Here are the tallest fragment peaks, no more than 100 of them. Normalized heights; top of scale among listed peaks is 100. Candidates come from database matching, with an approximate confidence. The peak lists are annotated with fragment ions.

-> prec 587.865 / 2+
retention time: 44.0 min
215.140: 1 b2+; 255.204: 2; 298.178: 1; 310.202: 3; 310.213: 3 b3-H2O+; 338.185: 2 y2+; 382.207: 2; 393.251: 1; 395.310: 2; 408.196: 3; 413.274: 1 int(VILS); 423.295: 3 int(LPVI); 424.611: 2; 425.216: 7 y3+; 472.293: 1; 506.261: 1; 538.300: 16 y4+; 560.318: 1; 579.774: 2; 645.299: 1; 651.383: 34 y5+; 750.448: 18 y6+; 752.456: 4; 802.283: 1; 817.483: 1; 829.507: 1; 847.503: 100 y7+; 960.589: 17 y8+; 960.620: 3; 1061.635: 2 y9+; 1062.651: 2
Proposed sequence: ITLPVILSYR
Probability correct: 99%
Other candidates: nothing close
PTMs: none; Formula: C56H95N13O14; Intensity explained: 86%; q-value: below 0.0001; Precursor neutral mass: 1173.715 Da; Order taken from the database: Y9-R10

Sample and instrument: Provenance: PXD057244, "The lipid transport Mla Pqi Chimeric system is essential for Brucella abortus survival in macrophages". Biological source: Brucella abortus. Proteolysis was carried out with trypsin. The spectra were recorded on timsTOF Pro.